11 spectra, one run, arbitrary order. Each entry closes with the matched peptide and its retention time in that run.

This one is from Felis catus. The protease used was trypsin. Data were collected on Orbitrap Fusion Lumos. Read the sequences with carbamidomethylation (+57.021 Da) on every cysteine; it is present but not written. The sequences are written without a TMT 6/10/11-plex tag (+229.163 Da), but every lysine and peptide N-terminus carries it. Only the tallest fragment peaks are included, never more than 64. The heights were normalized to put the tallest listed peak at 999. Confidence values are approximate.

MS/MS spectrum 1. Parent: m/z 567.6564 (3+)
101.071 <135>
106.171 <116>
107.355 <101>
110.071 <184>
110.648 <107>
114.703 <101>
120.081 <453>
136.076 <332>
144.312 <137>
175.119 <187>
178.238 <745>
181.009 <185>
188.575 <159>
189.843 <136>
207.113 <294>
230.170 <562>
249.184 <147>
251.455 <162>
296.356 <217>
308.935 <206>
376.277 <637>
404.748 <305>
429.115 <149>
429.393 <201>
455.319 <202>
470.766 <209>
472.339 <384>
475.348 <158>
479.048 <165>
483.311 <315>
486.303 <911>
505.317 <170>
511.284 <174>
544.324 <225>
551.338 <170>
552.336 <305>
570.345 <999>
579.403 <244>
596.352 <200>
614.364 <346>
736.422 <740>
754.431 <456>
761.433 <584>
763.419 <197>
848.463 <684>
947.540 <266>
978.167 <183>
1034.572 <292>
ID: GPVSPSVSFQPLTR 99%
Ion assignments:
m/z 101.071: immonium Q
m/z 120.081: immonium F
m/z 175.119: y1
m/z 230.170: whole tag
m/z 455.319: a3
m/z 483.311: b3
m/z 486.303: y4
m/z 552.336: b4-H2O
m/z 570.345: b4
m/z 596.352: y5-H2O
m/z 614.364: y5
m/z 736.422: b6-H2O
m/z 754.431: b6
m/z 761.433: y6
m/z 848.463: y7
m/z 947.540: y8
m/z 1034.572: y9
Eluted at 103.5 min

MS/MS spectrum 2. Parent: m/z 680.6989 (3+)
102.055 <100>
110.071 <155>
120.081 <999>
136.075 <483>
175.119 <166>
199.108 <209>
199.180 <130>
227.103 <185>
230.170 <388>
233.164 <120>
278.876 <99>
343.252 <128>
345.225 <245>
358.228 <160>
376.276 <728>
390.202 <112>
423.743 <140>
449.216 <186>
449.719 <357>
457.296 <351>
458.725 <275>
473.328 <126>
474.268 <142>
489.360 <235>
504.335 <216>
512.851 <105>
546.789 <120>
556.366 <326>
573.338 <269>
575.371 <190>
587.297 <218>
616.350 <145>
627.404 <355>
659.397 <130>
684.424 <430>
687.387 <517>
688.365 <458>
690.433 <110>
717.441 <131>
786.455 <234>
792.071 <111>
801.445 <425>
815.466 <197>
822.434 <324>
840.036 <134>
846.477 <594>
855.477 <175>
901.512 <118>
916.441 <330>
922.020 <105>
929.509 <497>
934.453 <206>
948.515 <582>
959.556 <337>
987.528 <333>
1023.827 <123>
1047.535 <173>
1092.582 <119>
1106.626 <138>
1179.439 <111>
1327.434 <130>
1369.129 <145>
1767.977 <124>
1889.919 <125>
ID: QVVAGMNYFLDVEIGR 99%
Ion assignments:
m/z 102.055: immonium E
m/z 120.081: immonium F
m/z 136.075: immonium Y
m/z 175.119: y1
m/z 230.170: whole tag
m/z 345.225: y3
m/z 358.228: b1
m/z 457.296: b2
m/z 474.268: y4
m/z 556.366: b3
m/z 573.338: y5
m/z 627.404: b4
m/z 684.424: b5
m/z 688.365: y6
m/z 801.445: y7
m/z 815.466: b6
m/z 901.512: a7
m/z 929.509: b7
m/z 948.515: y8
m/z 1092.582: b8
Eluted at 150.5 min

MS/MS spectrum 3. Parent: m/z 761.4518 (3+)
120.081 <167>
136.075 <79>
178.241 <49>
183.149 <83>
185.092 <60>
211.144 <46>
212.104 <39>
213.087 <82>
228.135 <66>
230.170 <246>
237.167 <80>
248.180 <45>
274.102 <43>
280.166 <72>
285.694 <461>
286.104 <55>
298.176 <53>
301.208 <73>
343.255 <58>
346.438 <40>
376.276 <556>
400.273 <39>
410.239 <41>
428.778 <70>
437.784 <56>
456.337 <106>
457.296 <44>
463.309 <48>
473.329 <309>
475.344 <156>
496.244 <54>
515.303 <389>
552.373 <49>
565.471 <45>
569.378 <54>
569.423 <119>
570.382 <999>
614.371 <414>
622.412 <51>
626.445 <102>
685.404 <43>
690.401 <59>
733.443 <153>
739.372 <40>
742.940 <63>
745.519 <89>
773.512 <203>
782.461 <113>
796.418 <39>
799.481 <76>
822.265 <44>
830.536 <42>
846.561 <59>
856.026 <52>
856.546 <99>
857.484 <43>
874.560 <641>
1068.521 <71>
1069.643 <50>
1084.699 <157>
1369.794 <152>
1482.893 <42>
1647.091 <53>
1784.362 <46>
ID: LLLGFTPLSESIPDPPK 99%
Ion assignments:
m/z 120.081: immonium F
m/z 183.149: PL-CO internal
m/z 185.092: PD-CO internal
m/z 211.144: PL internal
m/z 213.087: PD internal
m/z 230.170: whole tag
m/z 237.167: y2 2+
m/z 280.166: PLS-H2O internal
m/z 285.694: y3 2+
m/z 298.176: PLS internal
m/z 343.255: b1
m/z 376.276: y1
m/z 456.337: b2
m/z 473.329: y2
m/z 552.373: y3-H2O
m/z 569.423: b3
m/z 570.382: y3
m/z 626.445: b4
m/z 685.404: y4
m/z 745.519: a5
m/z 773.512: b5
m/z 782.461: y5
m/z 846.561: a6
m/z 856.546: b6-H2O
m/z 874.560: b6
m/z 1084.699: b8
m/z 1369.794: b11-H2O
Eluted at 154.9 min

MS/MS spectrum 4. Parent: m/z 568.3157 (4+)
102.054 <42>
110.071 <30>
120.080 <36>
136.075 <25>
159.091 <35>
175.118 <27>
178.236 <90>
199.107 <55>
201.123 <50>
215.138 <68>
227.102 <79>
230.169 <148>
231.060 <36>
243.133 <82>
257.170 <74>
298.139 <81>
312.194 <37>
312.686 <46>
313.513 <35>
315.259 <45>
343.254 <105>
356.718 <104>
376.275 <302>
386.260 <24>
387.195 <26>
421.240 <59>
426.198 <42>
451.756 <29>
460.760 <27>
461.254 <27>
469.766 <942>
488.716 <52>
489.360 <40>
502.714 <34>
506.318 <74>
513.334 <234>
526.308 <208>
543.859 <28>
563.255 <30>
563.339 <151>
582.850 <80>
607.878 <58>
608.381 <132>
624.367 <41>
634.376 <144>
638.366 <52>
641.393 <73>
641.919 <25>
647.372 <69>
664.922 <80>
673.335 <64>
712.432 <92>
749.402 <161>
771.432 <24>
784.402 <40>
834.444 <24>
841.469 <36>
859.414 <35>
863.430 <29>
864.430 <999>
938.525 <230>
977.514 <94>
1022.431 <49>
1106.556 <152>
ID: IYGADDIELLPEAQHK 99%
Ion assignments:
m/z 102.054: immonium E
m/z 110.071: immonium H
m/z 136.075: immonium Y
m/z 199.107: PE-CO internal
m/z 215.138: IE-CO internal
m/z 227.102: PE internal
m/z 230.169: whole tag
m/z 231.060: DD internal
m/z 243.133: IE internal
m/z 257.170: y2 2+
m/z 298.139: PEA internal
m/z 312.686: y3-NH3 2+
m/z 313.513: y6 3+
m/z 315.259: a1
m/z 343.254: b1
m/z 356.718: y4 2+
m/z 376.275: y1
m/z 421.240: y5 2+
m/z 426.198: PEAQ internal
m/z 460.760: y6-H2O 2+
m/z 461.254: y6-NH3 2+
m/z 469.766: y6 2+
m/z 506.318: b2
m/z 513.334: y2
m/z 526.308: y7 2+
m/z 563.255: PEAQH internal
m/z 563.339: b3
m/z 582.850: y8 2+
m/z 624.367: y3-NH3
m/z 634.376: b4
m/z 638.366: y9-H2O 2+
m/z 641.393: y3
m/z 647.372: y9 2+
m/z 712.432: y4
m/z 749.402: b5
m/z 841.469: y5
m/z 864.430: b6
m/z 938.525: y6
m/z 977.514: b7
m/z 1106.556: b8
Eluted at 120.6 min

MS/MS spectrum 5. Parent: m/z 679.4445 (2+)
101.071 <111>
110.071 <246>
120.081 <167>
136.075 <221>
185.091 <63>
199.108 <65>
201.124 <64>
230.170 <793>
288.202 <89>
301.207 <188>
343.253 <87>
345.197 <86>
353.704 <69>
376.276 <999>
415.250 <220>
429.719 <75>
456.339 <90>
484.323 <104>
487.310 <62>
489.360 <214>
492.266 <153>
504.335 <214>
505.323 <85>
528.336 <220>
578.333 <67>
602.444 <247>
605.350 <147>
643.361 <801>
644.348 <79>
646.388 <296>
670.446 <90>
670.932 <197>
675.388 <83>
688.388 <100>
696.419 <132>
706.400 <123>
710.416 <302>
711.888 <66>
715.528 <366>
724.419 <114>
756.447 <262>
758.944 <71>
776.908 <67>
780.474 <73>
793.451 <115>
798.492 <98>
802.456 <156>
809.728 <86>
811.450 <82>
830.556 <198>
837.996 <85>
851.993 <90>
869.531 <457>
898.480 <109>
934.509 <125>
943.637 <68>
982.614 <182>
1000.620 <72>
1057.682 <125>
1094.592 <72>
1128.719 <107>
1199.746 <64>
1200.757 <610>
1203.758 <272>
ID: ANLDILIK 99%
Ion assignments:
m/z 230.170: whole tag
m/z 301.207: b1
m/z 376.276: y1
m/z 415.250: b2
m/z 489.360: y2
m/z 528.336: b3
m/z 602.444: y3
m/z 643.361: b4
m/z 670.446: precursor-H2O 2+
m/z 670.932: precursor-NH3 2+
m/z 715.528: y4
m/z 756.447: b5
m/z 830.556: y5
m/z 869.531: b6
m/z 943.637: y6
m/z 982.614: b7
m/z 1057.682: y7
Eluted at 122.7 min

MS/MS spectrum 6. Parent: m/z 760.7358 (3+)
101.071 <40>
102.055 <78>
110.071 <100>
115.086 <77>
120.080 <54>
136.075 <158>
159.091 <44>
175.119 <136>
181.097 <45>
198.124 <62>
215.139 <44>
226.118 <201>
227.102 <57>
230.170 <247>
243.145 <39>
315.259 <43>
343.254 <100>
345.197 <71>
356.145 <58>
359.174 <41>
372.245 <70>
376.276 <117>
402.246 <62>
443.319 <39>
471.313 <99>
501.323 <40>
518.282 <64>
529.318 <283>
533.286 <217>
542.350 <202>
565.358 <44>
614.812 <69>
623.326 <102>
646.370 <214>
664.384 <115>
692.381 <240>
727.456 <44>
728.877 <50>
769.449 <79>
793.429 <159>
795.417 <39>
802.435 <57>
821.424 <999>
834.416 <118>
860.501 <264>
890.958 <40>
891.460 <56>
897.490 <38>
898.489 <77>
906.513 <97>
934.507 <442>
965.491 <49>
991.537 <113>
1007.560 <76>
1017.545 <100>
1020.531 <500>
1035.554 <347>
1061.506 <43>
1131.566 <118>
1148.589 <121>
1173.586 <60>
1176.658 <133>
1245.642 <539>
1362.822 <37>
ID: LGEYELTPQCTLIMNLR 99%
Ion assignments:
m/z 101.071: immonium Q
m/z 102.055: immonium E
m/z 136.075: immonium Y
m/z 175.119: y1
m/z 198.124: PQ-CO internal
m/z 215.139: LT internal
m/z 226.118: PQ internal
m/z 230.170: whole tag
m/z 315.259: a1
m/z 343.254: b1
m/z 359.174: IMN internal
m/z 402.246: y3
m/z 501.323: a3
m/z 529.318: b3
m/z 533.286: y4
m/z 614.812: y10-NH3 2+
m/z 623.326: y10 2+
m/z 646.370: y5
m/z 664.384: a4
m/z 692.381: b4
m/z 793.429: a5
m/z 821.424: b5
m/z 860.501: y7
m/z 906.513: a6
m/z 934.507: b6
m/z 1007.560: a7
m/z 1017.545: b7-H2O
m/z 1020.531: y8
m/z 1035.554: b7
m/z 1131.566: y9-NH3
m/z 1148.589: y9
m/z 1245.642: y10
Eluted at 147.3 min

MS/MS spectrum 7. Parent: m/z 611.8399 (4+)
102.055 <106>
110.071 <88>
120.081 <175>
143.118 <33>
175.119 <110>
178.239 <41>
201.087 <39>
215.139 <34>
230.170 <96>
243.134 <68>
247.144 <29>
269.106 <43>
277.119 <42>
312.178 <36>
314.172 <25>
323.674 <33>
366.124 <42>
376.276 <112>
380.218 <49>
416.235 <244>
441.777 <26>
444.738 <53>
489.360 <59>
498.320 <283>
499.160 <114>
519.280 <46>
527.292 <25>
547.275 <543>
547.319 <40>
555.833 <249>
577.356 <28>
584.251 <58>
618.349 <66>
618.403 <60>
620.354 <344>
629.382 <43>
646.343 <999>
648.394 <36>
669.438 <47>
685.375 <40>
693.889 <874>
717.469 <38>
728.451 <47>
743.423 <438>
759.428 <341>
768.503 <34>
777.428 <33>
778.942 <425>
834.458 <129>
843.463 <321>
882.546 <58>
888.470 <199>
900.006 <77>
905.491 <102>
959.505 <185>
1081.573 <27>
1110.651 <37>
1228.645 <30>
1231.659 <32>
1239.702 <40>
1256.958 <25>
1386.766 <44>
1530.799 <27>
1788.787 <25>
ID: ADMVIEAVFEDLNVKHR 99%
Ion assignments:
m/z 102.055: immonium E
m/z 110.071: immonium H
m/z 120.081: immonium F
m/z 175.119: y1
m/z 201.087: EA internal
m/z 215.139: IE-CO internal
m/z 230.170: whole tag
m/z 243.134: IE internal
m/z 247.144: VF internal
m/z 277.119: FE internal
m/z 312.178: y2
m/z 314.172: IEA internal
m/z 416.235: b2
m/z 441.777: y5 2+
m/z 498.320: y6 2+
m/z 519.280: a3
m/z 547.275: b3
m/z 547.319: y7-NH3 2+
m/z 555.833: y7 2+
m/z 618.349: a4
m/z 620.354: y8 2+
m/z 646.343: b4
m/z 669.438: y3
m/z 685.375: y9-NH3 2+
m/z 693.889: y9 2+
m/z 743.423: y10 2+
m/z 759.428: b5
m/z 768.503: y4
m/z 778.942: y11 2+
m/z 834.458: y12-H2O 2+
m/z 843.463: y12 2+
m/z 882.546: y5
m/z 888.470: b6
m/z 900.006: y13 2+
m/z 959.505: b7
m/z 1110.651: y7
m/z 1239.702: y8
m/z 1386.766: y9
Eluted at 151.2 min

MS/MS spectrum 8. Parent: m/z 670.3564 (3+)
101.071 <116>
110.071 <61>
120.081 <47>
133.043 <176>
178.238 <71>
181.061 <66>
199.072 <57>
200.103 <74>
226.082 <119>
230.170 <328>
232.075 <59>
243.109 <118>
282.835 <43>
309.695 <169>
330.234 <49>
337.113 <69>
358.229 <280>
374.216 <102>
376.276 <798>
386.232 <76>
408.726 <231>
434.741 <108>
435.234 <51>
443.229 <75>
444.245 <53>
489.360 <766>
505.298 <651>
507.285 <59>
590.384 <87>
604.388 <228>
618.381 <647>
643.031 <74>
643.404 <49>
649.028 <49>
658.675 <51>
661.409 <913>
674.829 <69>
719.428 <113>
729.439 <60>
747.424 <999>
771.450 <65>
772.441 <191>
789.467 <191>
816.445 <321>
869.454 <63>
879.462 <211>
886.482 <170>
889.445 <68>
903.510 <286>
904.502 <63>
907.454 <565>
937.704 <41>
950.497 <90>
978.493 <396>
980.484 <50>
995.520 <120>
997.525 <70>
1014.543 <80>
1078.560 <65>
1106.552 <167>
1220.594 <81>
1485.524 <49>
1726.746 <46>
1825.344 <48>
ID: QFLECAQNQGDLK 99%
Ion assignments:
m/z 101.071: immonium Q
m/z 120.081: immonium F
m/z 133.043: immonium C(cam)
m/z 200.103: AQ internal
m/z 230.170: whole tag
m/z 232.075: CA internal
m/z 243.109: QN internal
m/z 330.234: a1
m/z 358.229: b1
m/z 376.276: y1
m/z 386.232: y5-H2O 2+
m/z 489.360: y2
m/z 505.298: b2
m/z 507.285: y7-H2O 2+
m/z 590.384: a3
m/z 604.388: y3
m/z 618.381: b3
m/z 643.404: y4-H2O
m/z 661.409: y4
m/z 719.428: a4
m/z 747.424: b4
m/z 771.450: y5-H2O
m/z 772.441: y5-NH3
m/z 789.467: y5
m/z 879.462: a5
m/z 886.482: y6-NH3
m/z 889.445: b5-H2O
m/z 903.510: y6
m/z 907.454: b5
m/z 950.497: a6
m/z 978.493: b6
m/z 1014.543: y7-NH3
m/z 1078.560: a7
m/z 1106.552: b7
m/z 1220.594: b8
Eluted at 87.3 min

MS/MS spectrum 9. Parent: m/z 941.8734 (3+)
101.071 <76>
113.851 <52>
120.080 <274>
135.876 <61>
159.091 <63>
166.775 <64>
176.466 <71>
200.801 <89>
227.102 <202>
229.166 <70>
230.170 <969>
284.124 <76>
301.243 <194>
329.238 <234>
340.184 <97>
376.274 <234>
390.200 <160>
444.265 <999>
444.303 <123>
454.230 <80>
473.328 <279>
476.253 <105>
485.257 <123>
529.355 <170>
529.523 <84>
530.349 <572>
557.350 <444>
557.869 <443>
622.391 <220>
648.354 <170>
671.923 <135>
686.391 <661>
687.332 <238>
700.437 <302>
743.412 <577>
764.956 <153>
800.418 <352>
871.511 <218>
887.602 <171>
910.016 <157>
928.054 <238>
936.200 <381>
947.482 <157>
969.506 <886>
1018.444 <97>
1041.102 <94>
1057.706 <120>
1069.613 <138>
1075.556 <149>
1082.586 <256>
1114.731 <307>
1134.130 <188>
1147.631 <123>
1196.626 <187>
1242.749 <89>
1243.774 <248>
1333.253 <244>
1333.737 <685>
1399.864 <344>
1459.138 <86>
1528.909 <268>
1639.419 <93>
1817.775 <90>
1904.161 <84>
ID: VDIEGPEINVEGVEGGLKGPK 99%
Ion assignments:
m/z 227.102: PE internal
m/z 230.170: whole tag
m/z 284.124: EGP internal
m/z 301.243: a1
m/z 329.238: b1
m/z 340.184: PEI internal
m/z 376.274: y1
m/z 444.265: b2
m/z 444.303: y4 2+
m/z 454.230: PEIN internal
m/z 473.328: y2
m/z 529.355: y6 2+
m/z 530.349: y3
m/z 557.350: b3
m/z 557.869: y7 2+
m/z 622.391: y8 2+
m/z 671.923: y9 2+
m/z 686.391: b4
m/z 700.437: y10 2+
m/z 743.412: b5
m/z 764.956: y11 2+
m/z 871.511: y13 2+
m/z 887.602: y4
m/z 928.054: y14 2+
m/z 936.200: precursor-NH3 3+
m/z 969.506: b7
m/z 1041.102: y16 2+
m/z 1057.706: y6
m/z 1069.613: y17 2+
m/z 1082.586: b8
m/z 1114.731: y7
m/z 1134.130: y18 2+
m/z 1147.631: b18 2+
m/z 1196.626: b9
m/z 1243.774: y8
m/z 1399.864: y10
m/z 1528.909: y11
Eluted at 126.3 min

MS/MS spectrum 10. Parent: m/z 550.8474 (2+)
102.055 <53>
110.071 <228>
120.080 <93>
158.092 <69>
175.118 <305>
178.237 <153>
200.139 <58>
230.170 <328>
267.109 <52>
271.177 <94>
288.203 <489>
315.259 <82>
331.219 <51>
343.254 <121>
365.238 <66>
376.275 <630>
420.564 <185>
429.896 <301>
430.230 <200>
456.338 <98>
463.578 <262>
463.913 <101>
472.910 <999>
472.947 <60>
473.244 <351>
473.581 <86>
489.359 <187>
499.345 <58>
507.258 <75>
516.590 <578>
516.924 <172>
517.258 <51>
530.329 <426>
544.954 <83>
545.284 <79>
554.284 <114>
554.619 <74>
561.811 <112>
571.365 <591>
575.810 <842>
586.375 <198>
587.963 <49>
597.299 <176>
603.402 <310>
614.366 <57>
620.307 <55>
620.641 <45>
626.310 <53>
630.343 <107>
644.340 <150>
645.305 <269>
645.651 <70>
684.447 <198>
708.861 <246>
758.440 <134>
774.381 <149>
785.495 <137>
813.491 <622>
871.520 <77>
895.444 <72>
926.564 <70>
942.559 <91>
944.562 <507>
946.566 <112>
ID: LLDLELR 99%
Ion assignments:
m/z 102.055: immonium E
m/z 158.092: y1-NH3
m/z 175.118: y1
m/z 230.170: whole tag
m/z 271.177: y2-NH3
m/z 288.203: y2
m/z 315.259: a1
m/z 343.254: b1
m/z 456.338: b2
m/z 530.329: y4
m/z 571.365: b3
m/z 684.447: b4
m/z 758.440: y6
m/z 785.495: a5
m/z 813.491: b5
Eluted at 127.8 min

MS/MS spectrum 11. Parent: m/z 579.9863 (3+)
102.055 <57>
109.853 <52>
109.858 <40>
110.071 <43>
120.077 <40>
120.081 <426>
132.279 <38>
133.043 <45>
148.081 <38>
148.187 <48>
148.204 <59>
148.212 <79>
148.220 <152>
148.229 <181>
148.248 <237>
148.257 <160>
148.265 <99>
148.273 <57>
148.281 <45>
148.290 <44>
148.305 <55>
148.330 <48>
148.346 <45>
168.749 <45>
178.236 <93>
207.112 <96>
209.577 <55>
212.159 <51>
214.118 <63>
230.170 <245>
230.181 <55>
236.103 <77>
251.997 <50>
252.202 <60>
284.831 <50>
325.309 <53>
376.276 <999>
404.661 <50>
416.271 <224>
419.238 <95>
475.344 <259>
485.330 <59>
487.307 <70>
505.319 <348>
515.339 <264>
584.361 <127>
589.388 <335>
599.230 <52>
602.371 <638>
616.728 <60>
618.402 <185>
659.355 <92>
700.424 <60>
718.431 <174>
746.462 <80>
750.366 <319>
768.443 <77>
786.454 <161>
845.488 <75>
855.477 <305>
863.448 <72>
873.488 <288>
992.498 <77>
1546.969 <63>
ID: SVSSCIEQLEK 99%
Ion assignments:
m/z 102.055: immonium E
m/z 133.043: immonium C(cam)
m/z 230.170: whole tag
m/z 376.276: y1
m/z 416.271: b2
m/z 487.307: y2-H2O
m/z 505.319: y2
m/z 618.402: y3
m/z 746.462: y4
m/z 750.366: b5
m/z 863.448: b6
m/z 992.498: b7
Eluted at 90.2 min